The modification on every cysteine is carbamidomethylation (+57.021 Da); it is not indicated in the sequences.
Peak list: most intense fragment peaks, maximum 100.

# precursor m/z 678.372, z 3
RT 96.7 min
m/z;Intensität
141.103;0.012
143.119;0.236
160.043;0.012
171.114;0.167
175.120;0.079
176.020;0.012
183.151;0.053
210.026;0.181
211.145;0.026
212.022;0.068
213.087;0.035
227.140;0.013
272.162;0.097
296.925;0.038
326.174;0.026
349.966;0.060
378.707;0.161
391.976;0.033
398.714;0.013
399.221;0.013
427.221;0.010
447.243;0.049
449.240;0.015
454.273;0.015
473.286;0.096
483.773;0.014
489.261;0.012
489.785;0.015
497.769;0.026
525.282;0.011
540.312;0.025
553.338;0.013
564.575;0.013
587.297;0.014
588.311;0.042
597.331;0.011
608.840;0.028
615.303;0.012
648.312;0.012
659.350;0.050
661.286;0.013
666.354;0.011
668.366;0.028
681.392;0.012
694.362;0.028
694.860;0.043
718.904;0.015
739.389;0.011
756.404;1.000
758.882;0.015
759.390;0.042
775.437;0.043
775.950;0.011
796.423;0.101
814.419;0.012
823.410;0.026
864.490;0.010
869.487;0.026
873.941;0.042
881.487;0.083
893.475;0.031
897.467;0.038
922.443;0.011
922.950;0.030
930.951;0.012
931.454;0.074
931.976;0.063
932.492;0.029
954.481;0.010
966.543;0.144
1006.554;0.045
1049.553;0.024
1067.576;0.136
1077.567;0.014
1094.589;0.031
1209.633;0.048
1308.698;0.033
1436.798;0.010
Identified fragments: 175.12 y1; 473.29 y4; 588.31 y5; 659.35 y6; 756.40 y7; 378.71 y7++; 869.49 y8; 966.54 y9; 483.77 y9++; 1094.59 y10; 1209.63 y11; 1308.70 y12; 1436.80 y13; 718.90 y13++; 775.44 y14++; 881.49 y16++; 171.11 b2; 272.16 b3; 597.33 b6; 1067.58 b10; 739.39 y7-NH3; 1077.57 y10-NH3; 1049.55 b10-H2O; 525.28 b10-H2O++; 143.12 a2; 183.15 internal PL-CO; 211.15 internal PL; 213.09 internal PD; 326.17 internal PDI; 427.22 internal ITPD; 553.34 internal PDIKV; 668.37 internal PDIKVD
Sequences that fit:
- GITPDIKVDQPLPADLQGR, probability 99%
Modified residues: none | Chemical formula: C89H149N25O29 | Calculated mass: 2032.0953 Da | Backbone bonds with an ion: 14 of 18 | Neutral mass: 2032.094 Da | Order taken from the database: G1-I2, P4-D5, L16-G18

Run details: enzyme=trypsin. Acquisition instrument: Q Exactive.